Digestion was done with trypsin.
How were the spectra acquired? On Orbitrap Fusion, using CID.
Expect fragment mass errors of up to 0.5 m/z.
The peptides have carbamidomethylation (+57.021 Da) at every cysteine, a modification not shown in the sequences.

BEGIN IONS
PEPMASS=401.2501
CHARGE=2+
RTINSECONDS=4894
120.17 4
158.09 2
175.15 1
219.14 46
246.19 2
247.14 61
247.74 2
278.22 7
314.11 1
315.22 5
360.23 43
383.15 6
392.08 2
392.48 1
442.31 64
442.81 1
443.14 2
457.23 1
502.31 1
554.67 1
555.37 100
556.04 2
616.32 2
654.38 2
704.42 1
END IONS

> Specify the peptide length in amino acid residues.
Residue count: 7.

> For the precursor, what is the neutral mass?
It is 800.486 Da, since (m/z − 1.00728) × 2 gives that value.

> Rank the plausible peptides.
1) FVLPGIR	near certain, 98%

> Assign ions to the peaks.
175.15: y1
442.31: y4
555.37: y5
278.22: y5++
654.38: y6
247.14: b2
360.23: b3
219.14: a2

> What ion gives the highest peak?
You are looking at y5 at m/z 555.37, which corresponds to the last 5 residues (LPGIR), charge 1+.

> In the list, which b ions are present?
b2 and b3.

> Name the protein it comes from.
Uncharacterized protein (AB1Y20_009686, A0AB34K581), residues 119 to 125.

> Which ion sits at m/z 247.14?
What appears at m/z 247.14 is b2, namely the first 2 residues (FV), charge 1+.